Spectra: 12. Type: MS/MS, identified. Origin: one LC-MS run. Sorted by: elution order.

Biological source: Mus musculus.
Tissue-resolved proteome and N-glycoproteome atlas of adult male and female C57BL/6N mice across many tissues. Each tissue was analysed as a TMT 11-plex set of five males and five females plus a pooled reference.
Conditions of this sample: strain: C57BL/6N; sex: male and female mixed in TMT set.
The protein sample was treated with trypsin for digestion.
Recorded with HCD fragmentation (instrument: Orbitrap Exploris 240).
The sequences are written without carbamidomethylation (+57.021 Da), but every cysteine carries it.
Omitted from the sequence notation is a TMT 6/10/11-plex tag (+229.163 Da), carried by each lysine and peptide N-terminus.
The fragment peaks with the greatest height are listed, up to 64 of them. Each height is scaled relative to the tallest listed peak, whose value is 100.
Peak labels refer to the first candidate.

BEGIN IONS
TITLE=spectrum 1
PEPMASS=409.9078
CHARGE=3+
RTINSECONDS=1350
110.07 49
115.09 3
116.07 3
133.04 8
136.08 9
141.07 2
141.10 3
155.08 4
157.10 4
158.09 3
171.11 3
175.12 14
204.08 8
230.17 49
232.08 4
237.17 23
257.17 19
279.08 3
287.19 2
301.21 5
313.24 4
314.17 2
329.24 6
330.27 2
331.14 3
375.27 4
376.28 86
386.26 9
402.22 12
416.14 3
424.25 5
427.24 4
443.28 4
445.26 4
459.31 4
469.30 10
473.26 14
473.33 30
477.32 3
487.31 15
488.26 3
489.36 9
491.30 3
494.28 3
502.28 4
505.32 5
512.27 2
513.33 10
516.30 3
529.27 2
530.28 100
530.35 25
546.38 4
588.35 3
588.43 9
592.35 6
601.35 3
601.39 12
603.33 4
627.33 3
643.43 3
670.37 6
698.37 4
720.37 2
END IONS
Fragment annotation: 376.28 y1; 473.33 y2; 237.17 y2^2; 530.35 y3; 601.39 y4; 287.19 b1; 402.22 b2; 473.26 b3; 530.28 b4; 627.33 b5; 698.37 b6; 512.27 b4-H2O; 445.26 a3; 502.28 a4; 670.37 a6; 155.08 int(GP); 230.17 whole tag
Rank 1: GDAGPAGPK
Certainty: secure
Alternatives: none
Mods: only the fixed ones
Calculated monoisotopic mass: 1226.7025 Da
Mass error: -0.7 ppm
Species: Mus musculus
Observed mass: 1226.702 Da

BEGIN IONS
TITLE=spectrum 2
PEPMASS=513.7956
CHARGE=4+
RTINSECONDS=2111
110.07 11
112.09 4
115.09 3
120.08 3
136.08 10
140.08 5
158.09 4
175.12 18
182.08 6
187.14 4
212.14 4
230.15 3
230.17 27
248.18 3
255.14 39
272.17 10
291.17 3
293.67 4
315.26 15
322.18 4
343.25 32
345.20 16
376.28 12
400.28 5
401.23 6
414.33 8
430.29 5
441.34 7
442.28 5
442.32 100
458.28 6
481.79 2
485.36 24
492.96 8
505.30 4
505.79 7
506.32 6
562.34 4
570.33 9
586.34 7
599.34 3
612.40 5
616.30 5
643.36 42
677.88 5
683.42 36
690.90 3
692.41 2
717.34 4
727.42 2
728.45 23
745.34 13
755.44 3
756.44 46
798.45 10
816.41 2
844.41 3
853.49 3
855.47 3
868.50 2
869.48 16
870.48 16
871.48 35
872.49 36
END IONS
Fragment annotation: 175.12 y1; 506.32 y7^2; 677.88 y10^2; 727.42 y11^2; 401.23 b2; 599.34 b4; 158.09 y1-NH3; 110.07 immonium H; 112.09 immonium R-NH3; 230.17 whole tag
Rank 1: GNPTVEVDLHTAKGR
Certainty: probable
Alternatives: none
Mods: only the fixed ones
Calculated monoisotopic mass: 2051.1529 Da
Mass error: +0.2 ppm
Species: Mus musculus
Observed mass: 2051.153 Da
Probably co-isolated: DIQGLPR (2+), giving 272.17 y2; 442.28 y4; 458.28 b2; 570.33 y5; 586.34 b3; 643.36 b4; 683.42 y6; 756.44 b5; 853.49 b6

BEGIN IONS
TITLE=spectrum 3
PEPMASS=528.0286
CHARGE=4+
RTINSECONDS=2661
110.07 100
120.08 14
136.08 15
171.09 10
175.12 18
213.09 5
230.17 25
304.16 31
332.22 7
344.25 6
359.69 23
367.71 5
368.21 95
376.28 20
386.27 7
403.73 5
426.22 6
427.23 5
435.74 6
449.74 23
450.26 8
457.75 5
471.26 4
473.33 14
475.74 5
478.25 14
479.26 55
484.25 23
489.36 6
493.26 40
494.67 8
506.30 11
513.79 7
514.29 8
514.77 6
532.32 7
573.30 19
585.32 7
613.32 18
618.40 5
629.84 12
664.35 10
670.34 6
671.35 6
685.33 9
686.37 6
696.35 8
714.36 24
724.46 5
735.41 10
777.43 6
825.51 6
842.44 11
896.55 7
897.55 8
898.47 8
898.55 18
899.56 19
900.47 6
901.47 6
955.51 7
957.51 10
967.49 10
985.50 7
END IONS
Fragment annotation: 175.12 y1; 304.16 y2; 573.30 y10^2; 629.84 y11^2; 450.26 b2; 613.32 b3; 714.36 b4; 426.22 b5^2; 671.35 y5-NH3; 696.35 b4-H2O; 585.32 a3; 686.37 a4; 110.07 immonium H; 136.08 immonium Y; 230.17 whole tag
Rank 1: YGYTHLSAGELLRDER
Certainty: probable
Alternatives: none
Mods: only the fixed ones
Calculated monoisotopic mass: 2108.0854 Da
Mass error: -0.0 ppm
Species: Mus musculus
Observed mass: 2108.085 Da

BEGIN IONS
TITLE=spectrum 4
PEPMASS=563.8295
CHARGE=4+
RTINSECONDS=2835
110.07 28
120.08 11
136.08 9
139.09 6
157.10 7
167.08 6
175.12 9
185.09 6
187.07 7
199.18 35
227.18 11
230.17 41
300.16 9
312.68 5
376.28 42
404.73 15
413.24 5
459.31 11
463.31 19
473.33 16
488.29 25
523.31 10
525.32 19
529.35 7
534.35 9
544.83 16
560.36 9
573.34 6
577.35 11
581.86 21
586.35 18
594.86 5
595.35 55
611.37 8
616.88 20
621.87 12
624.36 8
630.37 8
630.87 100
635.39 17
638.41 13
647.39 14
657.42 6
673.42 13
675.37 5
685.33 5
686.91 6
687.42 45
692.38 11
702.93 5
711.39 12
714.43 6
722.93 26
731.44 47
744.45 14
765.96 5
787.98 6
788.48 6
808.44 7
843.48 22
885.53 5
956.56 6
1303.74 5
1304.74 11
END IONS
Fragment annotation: 376.28 y1; 523.31 y2; 624.36 y3; 312.68 y3^2; 711.39 y4; 808.44 y5; 404.73 y5^2; 488.29 b4^2; 544.83 b5^2; 595.35 b6^2; 630.87 b7^2; 687.42 b8^2; 722.93 b9^2; 459.31 y2-CH4SO; 560.36 y3-CH4SO; 647.39 y4-CH4SO; 744.45 y5-CH4SO; 586.35 b6-H2O^2; 621.87 b7-H2O^2; 157.10 int(PS-CO); 167.08 int(PS-H2O); 185.09 int(PS); 230.17 whole tag
Rank 1: MQKEITALAPSTM[Oxidation]K
Certainty: secure
Alternatives: none
Mods: oxidation on M13
Calculated monoisotopic mass: 2251.2888 Da
Mass error: +0.0 ppm
Observed mass: 2251.289 Da

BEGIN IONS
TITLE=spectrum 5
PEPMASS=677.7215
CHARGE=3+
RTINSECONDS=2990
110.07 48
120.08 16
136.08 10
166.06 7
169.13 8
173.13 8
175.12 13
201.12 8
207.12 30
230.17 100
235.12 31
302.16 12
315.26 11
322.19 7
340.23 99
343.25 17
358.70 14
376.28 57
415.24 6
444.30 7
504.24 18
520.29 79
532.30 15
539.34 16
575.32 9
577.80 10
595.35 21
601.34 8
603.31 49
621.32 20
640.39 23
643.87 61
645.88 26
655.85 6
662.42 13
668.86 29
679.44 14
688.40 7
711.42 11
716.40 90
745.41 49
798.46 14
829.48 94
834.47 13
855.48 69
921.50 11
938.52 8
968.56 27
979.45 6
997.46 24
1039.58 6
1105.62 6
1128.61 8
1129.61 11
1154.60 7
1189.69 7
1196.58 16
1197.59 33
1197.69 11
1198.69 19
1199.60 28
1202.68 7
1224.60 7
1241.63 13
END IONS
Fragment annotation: 376.28 y1; 539.34 y2; 640.39 y3; 711.42 y4; 798.46 y5; 855.48 y6; 968.56 y7; 1105.62 y8; 1202.68 y9; 504.24 b2; 603.31 b3; 716.40 b4; 829.48 b5; 532.30 b7^2; 575.32 a3; 688.40 a4; 110.07 immonium H; 136.08 immonium Y; 230.17 whole tag
Rank 1: NCVILPHIGSATYK
Certainty: secure
Alternatives: none
Mods: only the fixed ones
Calculated monoisotopic mass: 2030.1389 Da
Mass error: +1.9 ppm
Species: Mus musculus
Observed mass: 2030.143 Da

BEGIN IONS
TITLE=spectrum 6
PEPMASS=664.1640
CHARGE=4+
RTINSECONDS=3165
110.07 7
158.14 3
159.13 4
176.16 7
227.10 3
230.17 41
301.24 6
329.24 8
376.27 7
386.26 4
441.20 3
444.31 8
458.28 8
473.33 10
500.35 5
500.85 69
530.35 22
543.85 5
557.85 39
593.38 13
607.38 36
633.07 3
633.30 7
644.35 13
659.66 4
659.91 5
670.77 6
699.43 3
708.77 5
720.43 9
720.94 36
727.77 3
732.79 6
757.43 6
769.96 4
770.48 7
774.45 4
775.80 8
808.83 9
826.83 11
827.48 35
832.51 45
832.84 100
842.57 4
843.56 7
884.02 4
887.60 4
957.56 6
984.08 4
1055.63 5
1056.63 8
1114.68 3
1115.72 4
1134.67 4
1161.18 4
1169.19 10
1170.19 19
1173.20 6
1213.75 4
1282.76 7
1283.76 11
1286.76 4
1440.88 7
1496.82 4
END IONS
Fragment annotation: 376.27 y1; 473.33 y2; 530.35 y3; 887.60 y4; 444.31 y4^2; 500.85 y5^2; 1115.72 y6; 1440.88 y9; 720.94 y9^2; 770.48 y10^2; 633.07 y11^3; 670.77 y12^3; 732.79 y14^3; 775.80 y15^3; 329.24 b1; 458.28 b2; 644.35 b4; 757.43 b5; 1114.68 b6; 557.85 b6^2; 1213.75 b7; 607.38 b7^2; 720.43 b9^2; 769.96 b10^2; 827.48 b11^2; 884.02 b12^2; 708.77 b13^3; 727.77 b14^3; 301.24 a1; 659.66 precursor-H2O^4; 659.91 precursor-NH3^4; 227.10 int(PE); 441.20 int(PEVD); 230.17 whole tag
Rank 1: VEGEIKVPEVDIKGPK
Certainty: secure
Alternatives: none
Mods: only the fixed ones
Calculated monoisotopic mass: 2652.6237 Da
Mass error: +1.2 ppm
Species: Mus musculus
Observed mass: 2652.627 Da

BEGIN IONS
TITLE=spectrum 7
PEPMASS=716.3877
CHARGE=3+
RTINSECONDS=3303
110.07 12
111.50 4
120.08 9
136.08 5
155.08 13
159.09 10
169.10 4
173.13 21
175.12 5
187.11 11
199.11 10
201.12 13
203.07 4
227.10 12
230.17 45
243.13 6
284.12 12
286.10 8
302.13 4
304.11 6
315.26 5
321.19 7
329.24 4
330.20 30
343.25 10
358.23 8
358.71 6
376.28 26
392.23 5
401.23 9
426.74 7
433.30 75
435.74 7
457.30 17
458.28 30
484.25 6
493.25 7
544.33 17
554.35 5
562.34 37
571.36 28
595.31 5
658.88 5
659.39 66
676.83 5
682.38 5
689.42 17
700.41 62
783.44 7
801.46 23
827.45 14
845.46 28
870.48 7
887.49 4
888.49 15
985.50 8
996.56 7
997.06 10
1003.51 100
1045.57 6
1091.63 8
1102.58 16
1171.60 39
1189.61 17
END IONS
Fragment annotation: 376.28 y1; 433.30 y2; 562.34 y3; 659.39 y4; 330.20 y4^2; 358.71 y5^2; 845.46 y6; 1045.57 y8; 343.25 b1; 458.28 b2; 571.36 b3; 700.41 b4; 801.46 b5; 888.49 b6; 1003.51 b7; 1102.58 b8; 1189.61 b9; 544.33 y3-H2O; 321.19 y4-H2O^2; 827.45 y6-H2O; 783.44 b5-H2O; 870.48 b6-H2O; 985.50 b7-H2O; 1171.60 b9-H2O; 315.26 a1; 155.08 int(GP); 169.10 int(VS-H2O); 173.13 int(SL-CO); 187.11 int(VS); 199.11 int(PE-CO); 201.12 int(SL); 203.07 int(SD); 227.10 int(PE); 243.13 int(IE); 284.12 int(EGP); 286.10 int(TSD-H2O); 302.13 int(SDV); 304.11 int(TSD); 230.17 whole tag
Rank 1: LDIETSDVSLEGPEGK
Certainty: secure
Alternatives: none
Mods: only the fixed ones
Calculated monoisotopic mass: 2146.1411 Da
Mass error: +0.1 ppm
Species: Mus musculus
Observed mass: 2146.141 Da

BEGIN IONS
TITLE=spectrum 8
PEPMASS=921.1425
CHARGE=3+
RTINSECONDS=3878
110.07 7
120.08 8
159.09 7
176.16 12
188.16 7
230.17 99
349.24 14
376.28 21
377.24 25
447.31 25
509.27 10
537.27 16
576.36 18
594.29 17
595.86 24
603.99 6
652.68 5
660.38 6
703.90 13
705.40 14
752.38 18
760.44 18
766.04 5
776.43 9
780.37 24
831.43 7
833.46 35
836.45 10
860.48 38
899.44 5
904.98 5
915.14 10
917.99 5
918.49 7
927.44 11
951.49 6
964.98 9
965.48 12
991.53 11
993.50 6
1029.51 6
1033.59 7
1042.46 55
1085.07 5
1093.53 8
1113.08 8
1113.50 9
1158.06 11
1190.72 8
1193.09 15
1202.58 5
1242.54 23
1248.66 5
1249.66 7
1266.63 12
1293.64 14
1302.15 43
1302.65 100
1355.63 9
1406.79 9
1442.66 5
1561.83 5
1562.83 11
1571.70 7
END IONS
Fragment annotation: 376.28 y1; 447.31 y2; 576.36 y3; 705.40 y4; 776.43 y5; 833.46 y6; 1190.72 y7; 595.86 y7^2; 660.38 y8^2; 1406.79 y9; 703.90 y9^2; 760.44 y10^2; 860.48 y12^2; 917.99 y13^2; 991.53 y14^2; 1113.08 y16^2; 1193.09 y17^2; 377.24 b1; 537.27 b2; 594.29 b3; 780.37 b4; 927.44 b5; 1042.46 b6; 1113.50 b7; 1242.54 b8; 1355.63 b9; 1442.66 b10; 1571.70 b11; 964.98 b12^2; 993.50 b13^2; 1093.53 b15^2; 1158.06 b16^2; 349.24 a1; 509.27 a2; 752.38 a4; 899.44 a5; 915.14 precursor-H2O^3; 120.08 immonium F; 159.09 immonium W; 230.17 whole tag; 918.49 y13^2 iso1; 965.48 b12^2 iso1
Rank 1: FCGWFDAELSEKGAEEAK
Certainty: secure
Alternatives: none
Mods: only the fixed ones
Calculated monoisotopic mass: 2760.4038 Da
Mass error: +0.7 ppm
Species: Mus musculus
Observed mass: 2760.406 Da

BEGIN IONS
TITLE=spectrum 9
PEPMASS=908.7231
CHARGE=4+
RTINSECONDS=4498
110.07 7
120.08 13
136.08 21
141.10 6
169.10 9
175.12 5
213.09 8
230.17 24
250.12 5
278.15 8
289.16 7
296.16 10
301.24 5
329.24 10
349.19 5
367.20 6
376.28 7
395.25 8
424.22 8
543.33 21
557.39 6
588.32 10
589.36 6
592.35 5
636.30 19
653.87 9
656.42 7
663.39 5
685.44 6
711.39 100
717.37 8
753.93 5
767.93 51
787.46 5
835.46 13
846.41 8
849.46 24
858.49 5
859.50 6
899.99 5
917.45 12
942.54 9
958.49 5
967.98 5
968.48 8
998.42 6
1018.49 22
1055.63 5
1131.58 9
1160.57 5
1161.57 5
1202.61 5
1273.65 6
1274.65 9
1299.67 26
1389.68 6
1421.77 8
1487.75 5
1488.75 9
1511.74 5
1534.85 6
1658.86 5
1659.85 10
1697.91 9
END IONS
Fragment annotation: 175.12 y1; 289.16 y3; 588.32 y5; 717.37 y6; 846.41 y7; 917.45 y8; 1018.49 y9; 1131.58 y10; 1202.61 y11; 1299.67 y12; 1511.74 y14; 967.98 y19^2; 395.25 b3^2; 589.36 b6^2; 653.87 b7^2; 1421.77 b8; 711.39 b8^2; 1534.85 b9; 767.93 b9^2; 1697.91 b10; 849.46 b10^2; 141.10 int(PA-CO); 169.10 int(PA); 213.09 int(PD); 278.15 int(PPT-H2O); 296.16 int(PPT); 367.20 int(PPTA); 424.22 int(PPTAG); 120.08 immonium F; 136.08 immonium Y; 230.17 whole tag; 968.48 y19^2 iso1
Rank 1: KSDLFQEDLYPPTAGPDPALTAEEWLGGR
Certainty: secure
Alternatives: none
Mods: only the fixed ones
Calculated monoisotopic mass: 3630.8612 Da
Mass error: +0.6 ppm
Species: Mus musculus
Observed mass: 3630.863 Da
Probably co-isolated: VVDLMAYMASKE (2+), giving 543.33 b3; 592.35 y3; 656.42 b4; 663.39 y4; 787.46 b5; 858.49 b6

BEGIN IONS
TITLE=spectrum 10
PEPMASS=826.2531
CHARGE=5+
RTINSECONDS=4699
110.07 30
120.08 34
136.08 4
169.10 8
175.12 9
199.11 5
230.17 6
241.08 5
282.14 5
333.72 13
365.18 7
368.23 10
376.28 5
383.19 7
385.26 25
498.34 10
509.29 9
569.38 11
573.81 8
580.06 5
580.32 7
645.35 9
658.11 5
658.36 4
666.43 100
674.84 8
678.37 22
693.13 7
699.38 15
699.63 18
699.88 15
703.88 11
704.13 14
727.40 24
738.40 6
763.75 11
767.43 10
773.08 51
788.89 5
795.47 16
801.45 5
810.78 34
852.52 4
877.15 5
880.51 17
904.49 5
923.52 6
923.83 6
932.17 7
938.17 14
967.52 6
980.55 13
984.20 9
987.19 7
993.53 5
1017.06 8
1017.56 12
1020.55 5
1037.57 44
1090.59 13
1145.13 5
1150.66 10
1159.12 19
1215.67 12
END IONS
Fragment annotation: 175.12 y1; 385.26 y3; 498.34 y4; 569.38 y5; 666.43 y6; 333.72 y6^2; 795.47 y7; 980.55 y9; 1037.57 y10; 1150.66 y11; 767.43 b5; 880.51 b6; 1017.56 b7; 509.29 b7^2; 573.81 b8^2; 674.84 b10^2; 788.89 b12^2; 967.52 b13^2; 645.35 b13^3; 1017.06 b14^2; 678.37 b14^3; 1090.59 b15^2; 727.40 b15^3; 1159.12 b16^2; 773.08 b16^3; 1215.67 b17^2; 810.78 b17^3; 368.23 y3-NH3; 1020.55 y10-NH3; 852.52 a6; 169.10 int(PA); 199.11 int(PT); 110.07 immonium H; 120.08 immonium F; 136.08 immonium Y; 230.17 whole tag
Rank 1: LGFYGLHESDLDKVFHLPTTTFIGGQEPALPLR
Certainty: secure
Alternatives: none
Mods: only the fixed ones
Calculated monoisotopic mass: 4126.2297 Da
Mass error: -0.1 ppm
Species: Mus musculus
Observed mass: 4126.229 Da

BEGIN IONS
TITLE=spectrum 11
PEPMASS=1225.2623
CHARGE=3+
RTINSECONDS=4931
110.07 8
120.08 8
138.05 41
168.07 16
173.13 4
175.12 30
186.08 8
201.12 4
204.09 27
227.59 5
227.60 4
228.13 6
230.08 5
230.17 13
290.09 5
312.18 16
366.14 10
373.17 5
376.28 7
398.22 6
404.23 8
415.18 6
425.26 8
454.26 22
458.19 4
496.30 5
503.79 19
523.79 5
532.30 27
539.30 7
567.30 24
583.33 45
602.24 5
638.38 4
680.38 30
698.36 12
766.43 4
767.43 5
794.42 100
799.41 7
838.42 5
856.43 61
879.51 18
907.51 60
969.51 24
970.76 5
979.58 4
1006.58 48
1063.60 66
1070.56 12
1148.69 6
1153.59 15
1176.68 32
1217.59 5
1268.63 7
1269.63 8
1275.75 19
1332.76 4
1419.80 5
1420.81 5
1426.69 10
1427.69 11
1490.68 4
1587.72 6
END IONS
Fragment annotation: 175.12 y1; 312.18 y2; 425.26 y3; 496.30 y4; 583.33 y5; 698.36 y6; 799.41 y7; 856.43 y8; 969.51 y9; 1070.56 y10; 1217.59 y11; 1490.68 y14; 404.23 b2; 567.30 b3; 680.38 b4; 794.42 b5; 907.51 b6; 1006.58 b7; 1063.60 b8; 1176.68 b9; 1275.75 b10; 1419.80 b12; 838.42 y8-H2O; 1153.59 y11-CH4SO; 1268.63 y12-CH4SO; 1426.69 y14-CH4SO; 539.30 a3; 766.43 a5; 879.51 a6; 1148.69 a9; 173.13 int(SI-CO); 201.12 int(SI); 228.13 int(LN); 230.08 int(DN); 373.17 int(GSID); 458.19 int(IDND); 110.07 immonium H; 120.08 immonium F; 230.17 whole tag; 1269.63 y12-CH4SO iso1; 1420.81 b12 iso1; 1427.69 y14-CH4SO iso1
Rank 1: SSYLNIVGLVGSIDNDFCGTDM[Oxidation]TIGTDSALHR
Certainty: secure
Alternatives: none
Mods: oxidation on M22
Calculated monoisotopic mass: 3672.7603 Da
Mass error: +1.3 ppm
Species: Mus musculus
Observed mass: 3672.765 Da

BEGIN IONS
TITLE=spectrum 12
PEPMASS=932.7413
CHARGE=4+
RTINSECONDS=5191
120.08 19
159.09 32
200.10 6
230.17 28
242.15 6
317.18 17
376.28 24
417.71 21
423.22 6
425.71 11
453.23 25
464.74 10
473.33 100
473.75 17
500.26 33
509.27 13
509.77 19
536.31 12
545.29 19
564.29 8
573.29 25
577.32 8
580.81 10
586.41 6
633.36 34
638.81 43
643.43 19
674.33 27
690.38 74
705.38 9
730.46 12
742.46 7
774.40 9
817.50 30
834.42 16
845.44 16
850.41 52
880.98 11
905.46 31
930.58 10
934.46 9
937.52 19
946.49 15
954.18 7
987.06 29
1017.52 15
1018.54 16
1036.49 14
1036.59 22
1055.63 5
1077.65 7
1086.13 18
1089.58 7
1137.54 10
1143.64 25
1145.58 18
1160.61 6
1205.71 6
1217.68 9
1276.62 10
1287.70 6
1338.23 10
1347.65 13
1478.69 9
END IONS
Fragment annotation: 376.28 y1; 536.31 y2; 633.36 y3; 317.18 y3^2; 690.38 y4; 850.41 y5; 425.71 y5^2; 1036.49 y6; 1137.54 y7; 577.32 b3; 705.38 b4; 834.42 b5; 905.46 b6; 1018.54 b7; 1089.58 b8; 1160.61 b9; 880.98 b13^2; 937.52 b14^2; 987.06 b15^2; 1036.59 b16^2; 1086.13 b17^2; 1143.64 b18^2; 1287.70 b21-NH3^2; 1338.23 b22-NH3^2; 200.10 int(AAG); 120.08 immonium F; 159.09 immonium W; 230.17 whole tag
Rank 1: EAFQEALAAAGDKLVVVDFSATWCGPCK
Certainty: secure
Alternatives: none
Mods: only the fixed ones
Calculated monoisotopic mass: 3726.9358 Da
Mass error: +0.1 ppm
Species: Mus musculus
Observed mass: 3726.936 Da
Probably co-isolated: VAMQDATAQMAMLQFISSGLPK (3+), giving 473.33 y2; 586.41 y3; 643.43 y4; 730.46 y5; 774.40 b5; 817.50 y6; 845.44 b6; 930.58 y7; 946.49 b7; 1017.52 b8; 1077.65 y8; 1145.58 b9; 1205.71 y9; 1276.62 b10; 1347.65 b11; 1478.69 b12